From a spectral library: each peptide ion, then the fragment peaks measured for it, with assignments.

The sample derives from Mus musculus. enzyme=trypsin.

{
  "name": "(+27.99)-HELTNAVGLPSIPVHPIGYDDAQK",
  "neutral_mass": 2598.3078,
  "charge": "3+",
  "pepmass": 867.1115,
  "productMz": [110.072, 120.081, 129.102, 130.086, 136.076, 147.113, 166.061, 167.081, 173.128, 175.118, 185.091, 199.180, 217.082, 227.176, 258.145, 268.164, 295.104, 298.210, 334.186, 346.205, 381.250, 408.188, 415.234, 438.236, 491.226, 509.235, 519.234, 528.317, 563.268, 572.273, 594.791, 605.270, 623.274, 668.326, 670.332, 670.832, 676.304, 694.316, 752.392, 793.385, 818.916, 819.416, 840.726, 850.396, 899.458, 904.465, 963.482, 975.495, 977.471, 1006.486, 1046.513, 1090.523, 1143.538, 1186.565, 1187.574, 1188.579, 1334.633, 1335.650, 1339.654, 1340.660, 1436.682, 1507.729, 1636.810, 1637.830],
  "I": [33, 29, 13, 7, 8, 15, 17, 6, 8, 8, 6, 34, 7, 30, 7, 9, 41, 12, 7, 6, 12, 16, 8, 6, 11, 8, 7, 6, 8, 6, 16, 7, 11, 8, 11, 12, 7, 25, 11, 11, 9, 20, 8, 16, 13, 9, 8, 11, 9, 39, 7, 7, 6, 27, 79, 100, 10, 25, 17, 22, 16, 22, 7, 10],
  "annotation": ["immonium H", "", "y1-H2O", "y1-NH3", "immonium Y", "y1", "b1", "", "", "", "", "", "", "", "y2-NH3", "internal GLP", "b2", "", "internal PVH", "y3", "", "b3", "", "", "b4-H2O", "b4", "", "", "y10-H2O 2+", "y10 2+", "", "b5-H2O", "b5", "", "y12 2+", "y12 2+ 13C", "b6-H2O", "b6", "", "b7", "y15 2+", "", "", "b8", "", "", "b9", "", "", "y9", "", "", "y10", "", "", "", "", "", "y12", "b13-NH3", "", "", "y15", ""]
}
Conf.: highly likely, 90%